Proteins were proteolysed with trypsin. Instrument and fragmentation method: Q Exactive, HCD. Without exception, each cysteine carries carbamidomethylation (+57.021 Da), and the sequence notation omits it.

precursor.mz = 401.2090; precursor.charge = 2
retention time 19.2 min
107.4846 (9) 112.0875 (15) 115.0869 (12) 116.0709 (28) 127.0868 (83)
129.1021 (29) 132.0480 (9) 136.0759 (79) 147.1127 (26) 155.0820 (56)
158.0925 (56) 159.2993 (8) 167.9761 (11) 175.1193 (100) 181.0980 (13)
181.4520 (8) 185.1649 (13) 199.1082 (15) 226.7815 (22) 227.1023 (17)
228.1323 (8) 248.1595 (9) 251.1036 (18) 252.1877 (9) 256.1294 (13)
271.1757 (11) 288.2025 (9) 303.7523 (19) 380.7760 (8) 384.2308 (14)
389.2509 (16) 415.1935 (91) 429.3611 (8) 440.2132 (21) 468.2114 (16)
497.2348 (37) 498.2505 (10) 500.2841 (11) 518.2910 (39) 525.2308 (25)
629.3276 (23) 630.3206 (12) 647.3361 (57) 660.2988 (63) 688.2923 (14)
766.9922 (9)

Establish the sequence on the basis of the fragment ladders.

With m/z 401.2090 and charge 2+, the precursor has a neutral mass of 800.403 Da.

Take water plus a proton (19.018) as the start and read the y series from the C-terminus:
y1 175.1193: +156.1015 = R
y2 288.2025: +113.0832 = L/I
y3 389.2509: +101.0484 = T
y4 518.2910: +129.0401 = E
y5 647.3361: +129.0451 = E
Subtract the last y ion from the whole peptide (MH+): 154.07 = a gap that may be G + P (this step gives no order)

Putting the steps together: <gap 154.07>EETLR. This is not a full sequence. L is written for L/I.

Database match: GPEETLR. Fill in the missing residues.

154.07: GP, 154.074 by calculation
The peptide's calculated mass is 800.403 Da.

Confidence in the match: 0.99
Peak annotations: 175.1193 [y1]; 288.2025 [y2]; 389.2509 [y3]; 518.2910 [y4]; 647.3361 [y5]; 155.0820 [b2]; 158.0925 [y1-17]; 271.1757 [y2-17]; 500.2841 [y4-18]; 629.3276 [y5-18]; 127.0868 [a2]; 256.1294 [a3]; 199.1082 [int(PE-28)]; 227.1023 [int(PE)]; 112.0875 [imm R-17]